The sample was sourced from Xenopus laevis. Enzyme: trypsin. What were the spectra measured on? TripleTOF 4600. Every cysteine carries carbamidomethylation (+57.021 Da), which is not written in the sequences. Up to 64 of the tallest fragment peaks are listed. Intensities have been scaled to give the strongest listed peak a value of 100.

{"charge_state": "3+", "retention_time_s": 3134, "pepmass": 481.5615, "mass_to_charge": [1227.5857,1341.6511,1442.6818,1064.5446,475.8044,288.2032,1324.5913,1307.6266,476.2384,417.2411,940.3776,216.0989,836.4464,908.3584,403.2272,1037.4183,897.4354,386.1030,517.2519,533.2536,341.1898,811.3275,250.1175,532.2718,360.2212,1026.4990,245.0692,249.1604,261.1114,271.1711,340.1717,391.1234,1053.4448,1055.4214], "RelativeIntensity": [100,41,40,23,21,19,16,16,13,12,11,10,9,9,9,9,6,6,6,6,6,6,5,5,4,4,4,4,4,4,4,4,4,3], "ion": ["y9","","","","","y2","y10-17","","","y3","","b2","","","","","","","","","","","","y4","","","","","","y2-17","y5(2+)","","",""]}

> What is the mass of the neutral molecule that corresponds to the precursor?
Neutral mass: 1441.663 Da; formula: (m/z − 1.00728) × 3.

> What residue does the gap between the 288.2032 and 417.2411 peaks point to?
The peaks are 129.0379 apart, matching glutamate (E) with residue mass 129.0426.

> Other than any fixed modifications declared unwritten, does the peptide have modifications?
No.

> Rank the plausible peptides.
TNYNDRFDEIR
Chance of being right: 99%